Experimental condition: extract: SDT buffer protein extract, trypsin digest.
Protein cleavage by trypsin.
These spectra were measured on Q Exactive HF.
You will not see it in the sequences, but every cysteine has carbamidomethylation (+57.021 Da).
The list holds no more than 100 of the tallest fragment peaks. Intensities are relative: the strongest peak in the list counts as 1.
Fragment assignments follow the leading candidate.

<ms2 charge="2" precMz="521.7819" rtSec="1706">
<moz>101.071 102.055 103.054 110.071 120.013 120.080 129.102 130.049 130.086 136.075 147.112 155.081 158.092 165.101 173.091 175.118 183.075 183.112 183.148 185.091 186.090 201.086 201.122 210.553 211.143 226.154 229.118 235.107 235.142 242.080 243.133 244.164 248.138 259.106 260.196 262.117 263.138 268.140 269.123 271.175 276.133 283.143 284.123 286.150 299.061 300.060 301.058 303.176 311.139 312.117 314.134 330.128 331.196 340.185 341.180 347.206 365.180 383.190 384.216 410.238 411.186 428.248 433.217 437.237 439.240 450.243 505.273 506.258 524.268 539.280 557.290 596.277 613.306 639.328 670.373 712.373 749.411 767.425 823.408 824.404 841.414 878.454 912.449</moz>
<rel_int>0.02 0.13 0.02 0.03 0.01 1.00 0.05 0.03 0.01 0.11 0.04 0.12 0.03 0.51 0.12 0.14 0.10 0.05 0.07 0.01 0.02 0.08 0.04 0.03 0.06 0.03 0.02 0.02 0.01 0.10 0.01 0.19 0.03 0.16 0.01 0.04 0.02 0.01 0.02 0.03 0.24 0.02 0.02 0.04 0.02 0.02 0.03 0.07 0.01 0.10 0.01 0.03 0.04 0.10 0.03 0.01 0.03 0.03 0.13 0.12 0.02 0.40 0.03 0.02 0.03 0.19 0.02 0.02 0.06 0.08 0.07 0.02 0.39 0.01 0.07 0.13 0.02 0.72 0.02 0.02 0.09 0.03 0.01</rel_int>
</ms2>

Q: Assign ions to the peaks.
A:
  147.112 y1
  244.164 y2
  331.196 y3
  428.248 y4
  557.290 y5
  670.373 y6
  767.425 y7
  384.216 y7++
  276.133 b2
  129.102 y1-H2O
  130.086 y1-NH3
  226.154 y2-H2O
  410.238 y4-H2O
  539.280 y5-H2O
  749.411 y7-H2O
  878.454 y8-NH3
  439.240 y8-H2O++
  259.106 b2-NH3
  248.138 a2
  183.148 internal PL-CO
  185.091 internal PS
  211.143 internal PL
  243.133 internal LE
  314.134 internal EPS
  340.185 internal PLE
  411.186 internal EPSP
  437.237 internal PLEP
  524.268 internal PLEPS
  101.071 immonium Q
  102.055 immonium E
  120.080 immonium F

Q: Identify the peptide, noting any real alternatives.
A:
1. FQPLEPSPK 99%
Apparently also in the isolation window: EAEVYFQR, charge 2, m/z 521.25; its peaks: y1 175.118, b2 201.086, y2 303.176, b3 330.128, y3 450.243, y4 613.306, y5 712.373, y6 841.414, y7 912.449